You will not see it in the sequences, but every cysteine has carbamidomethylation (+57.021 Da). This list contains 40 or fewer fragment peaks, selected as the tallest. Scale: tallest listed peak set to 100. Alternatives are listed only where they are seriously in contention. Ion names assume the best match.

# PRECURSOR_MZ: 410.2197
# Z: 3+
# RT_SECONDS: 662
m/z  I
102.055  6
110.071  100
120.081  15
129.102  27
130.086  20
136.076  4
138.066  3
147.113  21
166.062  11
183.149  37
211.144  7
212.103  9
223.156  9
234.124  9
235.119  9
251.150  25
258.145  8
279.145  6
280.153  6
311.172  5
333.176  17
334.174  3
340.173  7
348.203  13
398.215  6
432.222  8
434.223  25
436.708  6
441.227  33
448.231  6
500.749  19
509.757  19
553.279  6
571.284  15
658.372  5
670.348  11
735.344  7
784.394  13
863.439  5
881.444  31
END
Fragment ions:
147.113	y1+
333.176	y3+
434.223	y4+
571.284	y5+
670.348	y6+
784.394	y7+
881.444	y8+
441.227	y8++
509.757	y9++
340.173	y9+++
211.144	b2+
348.203	b3+
280.153	b5++
658.372	b6+
398.215	b7++
129.102	y1-H2O+
130.086	y1-NH3+
258.145	y2-H2O+
553.279	y5-H2O+
863.439	y8-H2O+
432.222	y8-H2O++
500.749	y9-H2O++
183.149	a2+
212.103	internal PN
223.156	internal LH-CO
235.119	internal HP
251.150	internal LH
311.172	internal PNV
448.231	internal HPNV
102.055	imm(E)
110.071	imm(H)
334.174	y3+ 13C
Proposed peptide: PLHPNVHTGEK (prob. 0.99)
Elemental formula: C54H85N17O16
Explained intensity: 90%
Measured neutral mass: 1227.637 Da

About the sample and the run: Experimental condition: run type: standard; material: synthetic tryptic peptide pool. MS instrument: Orbitrap Fusion ETD | fragmentation: HCD. Material: synthetic peptides.